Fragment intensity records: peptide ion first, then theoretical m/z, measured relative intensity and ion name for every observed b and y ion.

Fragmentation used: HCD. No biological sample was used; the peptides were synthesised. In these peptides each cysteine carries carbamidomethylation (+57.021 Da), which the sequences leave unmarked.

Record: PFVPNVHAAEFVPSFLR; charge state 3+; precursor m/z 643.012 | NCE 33
175.119; 99 = y1
218.139; 82 = y3^2+
245.128; 999 = b2
288.203; 23 = y2
310.182; 102 = y5^2+
344.197; 175 = b3
396.214; 156 = b7^2+
431.732; 55 = b8^2+
435.271; 21 = y3
467.251; 22 = b9^2+
522.303; 78 = y4
531.772; 85 = b10^2+
555.293; 58 = b5
619.356; 625 = y5
637.338; 165 = y11^2+
654.361; 99 = b6
686.872; 59 = y12^2+
718.425; 167 = y6
743.894; 29 = y13^2+
791.420; 25 = b7
792.420; 478 = y14^2+
841.954; 178 = y15^2+
865.493; 232 = y7
915.489; 43 = y16^2+
994.536; 272 = y8
1062.537; 36 = b10
1065.573; 550 = y9
1136.610; 609 = y10
1209.605; 40 = b11
1273.669; 279 = y11
1372.737; 35 = y12
1486.780; 35 = y13

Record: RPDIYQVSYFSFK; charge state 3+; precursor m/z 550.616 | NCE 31
147.113; 445 = y1
241.640; 14 = b4^2+
254.161; 129 = b2
294.181; 405 = y2
323.171; 240 = b5^2+
369.188; 572 = b3
381.213; 558 = y3
387.201; 165 = b6^2+
482.272; 999 = b4
528.282; 394 = y4
635.317; 45 = b10^2+
645.336; 722 = b5
691.345; 294 = y5
747.369; 50 = y12^2+
752.367; 4 = b12^2+
773.394; 715 = b6
778.377; 738 = y6
877.445; 463 = y7
959.495; 10 = b8
1005.504; 61 = y8

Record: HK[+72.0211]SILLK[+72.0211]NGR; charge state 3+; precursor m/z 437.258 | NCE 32
169.595; 18 = b2^2+
173.595; 9 = y3^2+
175.119; 632 = y1
232.140; 176 = y2
269.653; 8 = b4^2+
273.653; 36 = y4^2+
326.195; 51 = b5^2+
330.195; 256 = y5^2+
338.182; 445 = b2
346.183; 661 = y3
386.737; 36 = y6^2+
425.214; 127 = b3
443.279; 33 = y7^2+
538.298; 429 = b4
546.299; 999 = y4
651.382; 458 = b5
659.383; 998 = y5
764.466; 179 = b6
772.468; 110 = y6

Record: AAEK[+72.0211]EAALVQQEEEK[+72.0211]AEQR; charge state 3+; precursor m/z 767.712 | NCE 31
143.081; 53 = b2
175.119; 999 = y1
303.178; 310 = y2
432.220; 166 = y3
472.240; 439 = b4
503.257; 604 = y4
542.288; 111 = b10^2+
672.320; 413 = b6
703.373; 417 = y5
743.357; 334 = b7
832.416; 360 = y6
856.441; 516 = b8
955.509; 224 = b9
961.458; 614 = y7
1090.501; 213 = y8
1115.545; 25 = y18^2+
1218.560; 199 = y9
1346.618; 173 = y10

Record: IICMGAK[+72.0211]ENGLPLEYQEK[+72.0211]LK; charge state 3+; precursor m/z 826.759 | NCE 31
147.113; 723 = y1
227.175; 290 = b2
260.197; 108 = y2
295.181; 28 = y4^2+
423.714; 10 = b7^2+
460.313; 262 = y3
575.268; 26 = b5
589.356; 296 = y4
610.332; 465 = y9^2+
678.836; 42 = b12^2+
717.414; 57 = y5
846.421; 52 = b7
880.477; 184 = y6
952.504; 14 = y15^2+
1009.520; 260 = y7
1122.604; 87 = y8
1146.528; 30 = b10
1219.657; 999 = y9
1356.665; 52 = b12
1503.805; 21 = y12
1632.848; 11 = y13

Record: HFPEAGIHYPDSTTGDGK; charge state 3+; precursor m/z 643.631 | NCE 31
147.113; 572 = y1
204.134; 368 = y2
285.135; 999 = b2
319.161; 55 = y3
376.183; 56 = y4
376.690; 51 = b7^2+
439.199; 95 = y9^2+
445.219; 260 = b8^2+
477.230; 124 = y5
511.230; 79 = b4
526.751; 55 = b9^2+
578.278; 14 = y6
589.260; 41 = y11^2+
632.791; 21 = b11^2+
639.289; 66 = b6
645.802; 40 = y12^2+
665.310; 115 = y7
709.831; 104 = y14^2+
752.373; 366 = b7
780.337; 96 = y8
822.879; 337 = y16^2+
863.379; 16 = b16^2+
877.390; 582 = y9
889.432; 141 = b8
891.890; 107 = b17^2+
896.413; 18 = y17^2+
1040.453; 233 = y10
1052.495; 49 = b9
1177.512; 116 = y11
1264.575; 12 = b11
1418.655; 29 = y14